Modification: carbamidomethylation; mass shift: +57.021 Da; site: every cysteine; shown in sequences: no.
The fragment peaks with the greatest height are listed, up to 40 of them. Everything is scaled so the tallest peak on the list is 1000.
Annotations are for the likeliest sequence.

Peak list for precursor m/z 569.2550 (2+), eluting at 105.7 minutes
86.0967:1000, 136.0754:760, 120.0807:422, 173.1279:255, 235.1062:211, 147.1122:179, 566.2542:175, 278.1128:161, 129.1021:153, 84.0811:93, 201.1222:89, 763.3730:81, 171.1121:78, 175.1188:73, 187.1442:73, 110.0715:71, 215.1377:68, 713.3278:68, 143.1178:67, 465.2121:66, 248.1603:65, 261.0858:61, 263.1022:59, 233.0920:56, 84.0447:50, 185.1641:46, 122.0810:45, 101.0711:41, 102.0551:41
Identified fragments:
* 84.08 = immonium K-NH3
* 120.08 = immonium F
* 129.10 = y1-H2O
* 136.08 = immonium Y
* 147.11 = y1
* 248.16 = y2
* 261.09 = b2-NH3
* 278.11 = b2
* 465.21 = y4
* 566.25 = y5
* 713.33 = y6
Proposed peptide: YNFFTGCTK [confident, 99%]
Theoretical neutral mass: 1136.4961 Da
Precursor error: -0.6 ppm
Measured neutral mass: 1136.495 Da
Order not shown by the fragments: Y1-N2, G6-C7

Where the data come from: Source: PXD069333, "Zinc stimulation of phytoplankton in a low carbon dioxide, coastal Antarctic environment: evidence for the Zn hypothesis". Shipboard incubation experiments with natural coastal Antarctic phytoplankton communities tested whether zinc, iron and vitamin B12 limit growth. Seawater was amended with iron, zinc, B12, combinations, or the iron chelator desferrioxamine B, and the biomass was analysed by metaproteomics to detect zinc and iron stress proteins. Recorded for this sample: organism: marine phytoplankton community (marine metagenome); material: seawater particulate biomass on GFF filter; setting: coastal Antarctic surface ocean, shipboard incubation; treatment: zinc. enzyme=trypsin. Data were collected on Orbitrap Fusion.